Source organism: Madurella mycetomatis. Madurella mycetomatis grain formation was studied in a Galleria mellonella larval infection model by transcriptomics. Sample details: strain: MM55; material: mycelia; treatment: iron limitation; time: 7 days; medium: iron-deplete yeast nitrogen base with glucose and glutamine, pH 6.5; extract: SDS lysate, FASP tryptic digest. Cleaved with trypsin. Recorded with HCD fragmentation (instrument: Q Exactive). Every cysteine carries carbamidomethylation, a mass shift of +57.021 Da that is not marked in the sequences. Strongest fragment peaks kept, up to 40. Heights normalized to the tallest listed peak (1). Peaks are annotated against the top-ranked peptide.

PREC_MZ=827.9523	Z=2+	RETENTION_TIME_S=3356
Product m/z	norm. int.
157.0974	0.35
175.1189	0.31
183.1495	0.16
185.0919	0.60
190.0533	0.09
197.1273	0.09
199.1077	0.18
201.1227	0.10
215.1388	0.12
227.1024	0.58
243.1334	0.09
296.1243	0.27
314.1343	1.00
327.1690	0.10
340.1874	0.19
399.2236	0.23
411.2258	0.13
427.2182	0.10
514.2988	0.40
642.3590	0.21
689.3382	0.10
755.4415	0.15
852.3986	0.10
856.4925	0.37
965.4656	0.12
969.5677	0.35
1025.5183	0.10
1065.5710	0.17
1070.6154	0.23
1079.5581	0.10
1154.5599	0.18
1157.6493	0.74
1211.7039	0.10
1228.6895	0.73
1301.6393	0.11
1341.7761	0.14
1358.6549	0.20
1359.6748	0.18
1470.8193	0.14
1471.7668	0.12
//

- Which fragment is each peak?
  157.10 a2
175.12 y1
185.09 b2
197.13 internal TL-H2O
199.11 internal PE-CO
215.14 internal TL
227.10 internal PE
243.13 internal EI
296.12 b3-H2O
314.13 b3
340.19 internal PEI
399.22 a4
411.23 internal PEIA
427.22 b4
514.30 y4
642.36 y5
755.44 y6
856.49 y7
969.57 y8
1070.62 y9
1157.65 y10
1228.69 y11
1341.78 y12
1470.82 y13

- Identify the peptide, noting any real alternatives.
  SPEIASTLTLQPIER, near certain

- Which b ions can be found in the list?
  b2, b3 and b4.

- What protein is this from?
  Uroporphyrinogen decarboxylase (MMYC01_207638, A0A175VUB7), residues 56 to 70.